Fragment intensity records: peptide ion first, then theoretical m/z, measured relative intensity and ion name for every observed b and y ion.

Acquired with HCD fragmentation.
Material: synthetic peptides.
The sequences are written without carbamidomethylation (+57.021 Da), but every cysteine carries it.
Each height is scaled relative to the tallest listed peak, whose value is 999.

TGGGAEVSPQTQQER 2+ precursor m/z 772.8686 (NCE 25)
175.119 40 y(1)
273.119 30 b(4)
304.162 30 y(2)
344.156 120 b(5)
432.220 70 y(3)
443.723 20 y(7)++
473.199 210 b(6)
487.239 10 y(8)++
560.279 40 y(4)
572.267 330 b(7)
601.294 10 y(10)++
636.813 20 y(11)++
659.299 210 b(8)
661.326 80 y(5)
665.323 20 y(12)++
693.834 50 y(13)++
722.345 20 y(14)++
789.385 20 y(6)
884.411 30 b(10)
886.438 829 y(7)
973.470 999 y(8)
985.458 20 b(11)
1072.538 380 y(9)
1113.517 20 b(12)
1201.581 200 y(10)
1241.576 10 b(13)
1272.618 30 y(11)
1370.618 20 b(14)

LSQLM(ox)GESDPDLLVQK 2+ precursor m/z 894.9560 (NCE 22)
147.113 111 y(1)
275.171 444 y(2)
329.182 333 b(3)
374.240 518 y(3)
442.266 333 b(4)
487.324 296 y(4)
589.301 481 b(5)
600.408 148 y(5)
646.323 74 b(6)
674.327 111 y(12)++
730.869 333 y(13)++
775.365 370 b(7)
794.898 629 y(14)++
812.488 888 y(7)
838.414 370 y(15)++
862.398 148 b(8)
927.515 296 y(8)
977.424 555 b(9)
1014.547 703 y(9)
1143.589 148 y(10)
1189.504 111 b(11)
1200.611 999 y(11)
1302.588 185 b(12)
1347.646 703 y(12)
1415.672 296 b(13)
1460.730 333 y(13)
1514.741 296 b(14)
1642.799 74 b(15)

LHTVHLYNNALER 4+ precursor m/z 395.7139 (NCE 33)
175.119 559 y(1)
209.126 20 y(3)++
251.150 430 b(2)
294.666 200 b(5)++
304.162 869 y(2)
351.208 210 b(6)++
352.198 80 b(3)
377.196 20 y(9)+++
410.219 20 y(10)+++
417.246 999 y(3)
432.740 140 b(7)++
440.220 20 y(7)++
451.266 110 b(4)
488.283 80 y(4)
489.761 230 b(8)++
546.783 90 b(9)++
588.325 260 b(5)
701.409 120 b(6)
864.473 20 b(7)
978.516 30 b(8)

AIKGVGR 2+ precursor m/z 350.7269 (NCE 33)
175.119 270 y(1)
185.128 40 b(2)
232.140 60 y(2)
258.666 140 y(5)++
315.208 20 y(6)++
331.209 80 y(3)
388.230 999 y(4)
516.325 909 y(5)
629.409 30 y(6)

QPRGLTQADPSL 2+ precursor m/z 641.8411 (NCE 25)
219.134 50 y(2)
316.187 999 y(3)
382.220 10 b(3)
431.214 120 y(4)
484.251 90 b(9)++
502.251 20 y(5)
532.778 50 b(10)++
552.325 20 b(5)
576.294 110 b(11)++
630.309 20 y(6)
653.373 30 b(6)
731.357 20 y(7)
781.432 60 b(7)
852.469 130 b(8)
967.496 889 b(9)

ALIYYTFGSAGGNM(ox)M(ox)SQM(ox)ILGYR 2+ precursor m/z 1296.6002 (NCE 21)
175.119 380 y(1)
298.213 190 b(3)
338.182 190 y(2)
395.204 999 y(3)
461.276 143 b(4)
508.288 428 y(4)
621.372 190 y(5)
624.339 143 b(5)
725.387 190 b(6)
768.407 95 y(6)
872.455 143 b(7)
896.466 95 y(7)
929.477 190 b(8)
983.498 95 y(8)
1016.509 95 b(9)
1087.546 95 b(10)
1144.567 48 b(11)
1391.612 95 y(11)
1448.633 190 y(12)
1505.655 476 y(13)
1576.692 143 y(14)
1720.745 238 y(16)
1867.814 48 y(17)

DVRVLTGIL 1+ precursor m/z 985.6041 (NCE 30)
215.103 30 b(2)
371.204 90 b(3)
470.272 80 b(4)
516.339 20 y(5)
583.356 50 b(5)
684.404 20 b(6)
741.425 30 b(7)
771.509 30 y(7)
854.509 100 b(8)
870.577 999 y(8)

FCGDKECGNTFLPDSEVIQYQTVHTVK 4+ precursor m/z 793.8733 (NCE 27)
147.113 70 y(1)
246.181 40 y(2)
308.106 210 b(2)
347.229 120 y(3)
365.128 20 b(3)
480.155 20 b(4)
484.288 180 y(4)
488.267 30 y(8)++
534.697 50 b(9)++
552.296 30 y(9)++
581.969 240 y(15)+++
583.356 30 y(5)
585.221 200 b(10)++
608.250 10 b(5)
608.838 40 y(10)++
619.663 20 y(16)+++
658.372 10 y(11)++
658.755 90 b(11)++
684.404 110 y(6)
715.297 50 b(12)++
722.893 20 y(12)++
737.292 50 b(6)
766.409 110 y(13)++
812.462 140 y(7)
823.923 50 y(14)++
872.449 999 y(15)++
897.323 30 b(7)
928.991 200 y(16)++
954.344 30 b(8)
955.796 50 y(25)+++
975.526 280 y(8)
1002.525 50 y(17)++
1053.049 20 y(18)++
1068.387 50 b(9)
1103.584 250 y(9)
1169.435 70 b(10)
1216.668 180 y(10)
1315.737 50 y(11)
1316.503 60 b(11)
1429.588 70 b(12)
1743.891 10 y(15)

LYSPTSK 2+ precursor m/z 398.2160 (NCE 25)
147.113 40 y(1)
234.145 60 y(2)
260.142 10 y(5)++
277.155 200 b(2)
335.193 50 y(3)
364.187 30 b(3)
432.245 200 y(4)
519.277 999 y(5)
682.341 500 y(6)

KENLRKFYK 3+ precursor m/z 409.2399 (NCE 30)
147.113 452 y(1)
258.145 27 b(2)
310.176 123 y(2)
371.224 14 y(5)++
427.766 27 y(6)++
457.245 55 y(3)
458.772 82 b(7)++
484.787 233 y(7)++
540.303 602 b(8)++
549.309 999 y(8)++
641.373 68 b(5)

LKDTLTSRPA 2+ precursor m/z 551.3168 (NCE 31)
187.108 80 y(2)
242.186 250 b(2)
343.209 20 y(3)
357.213 120 b(3)
430.241 90 y(4)
458.261 80 b(4)
494.775 470 y(9)++
531.289 300 y(5)
571.345 40 b(5)
644.373 190 y(6)
745.420 290 y(7)
860.447 999 y(8)
915.526 40 b(8)
988.542 30 y(9)

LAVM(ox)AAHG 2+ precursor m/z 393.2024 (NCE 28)
185.128 629 b(2)
213.098 230 y(2)
251.608 20 y(5)++
284.135 70 y(3)
284.197 70 b(3)
301.142 669 y(6)++
336.660 140 y(7)++
355.172 240 y(4)
355.686 20 b(7)++
431.232 30 b(4)
502.208 589 y(5)
601.276 999 y(6)
672.313 649 y(7)

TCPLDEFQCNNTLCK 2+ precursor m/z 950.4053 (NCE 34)
147.113 190 y(1)
262.086 999 b(2)
307.143 749 y(2)
420.228 240 y(3)
521.275 190 y(4)
635.318 190 y(5)
749.361 330 y(6)
819.866 410 y(13)++
909.392 529 y(7)
1037.450 360 y(8)
1184.519 410 y(9)
1313.561 260 y(10)
1428.588 400 y(11)
1541.672 60 y(12)
1638.725 280 y(13)

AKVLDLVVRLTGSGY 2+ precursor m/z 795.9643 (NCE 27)
182.081 90 y(1)
200.139 999 b(2)
239.103 150 y(2)
299.208 619 b(3)
326.135 70 y(3)
383.156 140 y(4)
412.292 350 b(4)
484.204 180 y(5)
497.824 40 b(9)++
527.319 440 b(5)
554.366 40 b(10)++
604.890 260 b(11)++
633.401 120 b(12)++
640.403 250 b(6)
676.917 280 b(13)++
705.427 190 b(14)++
739.471 260 b(7)
753.389 430 y(7)
760.446 170 y(14)++
838.540 140 b(8)
852.457 599 y(8)
951.526 589 y(9)
994.641 130 b(9)
1064.610 589 y(10)
1107.725 150 b(10)
1179.637 779 y(11)
1208.772 150 b(11)
1265.794 40 b(12)
1292.721 839 y(12)
1352.826 20 b(13)
1391.789 629 y(13)